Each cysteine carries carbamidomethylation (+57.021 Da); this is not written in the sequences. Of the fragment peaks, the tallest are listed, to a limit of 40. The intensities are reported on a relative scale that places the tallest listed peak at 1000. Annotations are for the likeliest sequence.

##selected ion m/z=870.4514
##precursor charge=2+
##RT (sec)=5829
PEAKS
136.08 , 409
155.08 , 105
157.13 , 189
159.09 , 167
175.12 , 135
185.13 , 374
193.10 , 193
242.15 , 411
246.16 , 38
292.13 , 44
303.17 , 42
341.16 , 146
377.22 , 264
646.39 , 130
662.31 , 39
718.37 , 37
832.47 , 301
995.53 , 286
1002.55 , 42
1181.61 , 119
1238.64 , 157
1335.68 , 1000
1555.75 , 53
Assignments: 175.12: y1 +R; 246.16: y2 +A; 646.39: y6; 832.47: y7 +W; 995.53: y8 +Y; 1181.61: y9 +W; 1238.64: y10 +G; 1335.68: y11 +P; 185.13: b2 +LA; 242.15: b3 +G; 157.13: a2; 155.08: int PG; 292.13: int AGY; 341.16: int PGW; 136.08: imm. Y; 159.09: imm. W
Ranked matches:
- LAGYPGWYWTVTVAR (99%)
Molecular formula: C85H118N20O20
Monoisotopic mass: 1738.8831 Da
Error: +2.9 ppm
Share of listed intensity explained: 86%
Bonds covered: 10 of 14
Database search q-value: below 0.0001
Order not fixed by the main ion series: L1-A2, T10-V13

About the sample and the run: The sample analysed here came from Microbacterium sp. Recorded for this sample: strain: HG3. Digestion of the proteins employed trypsin. Data acquired on Q Exactive HF.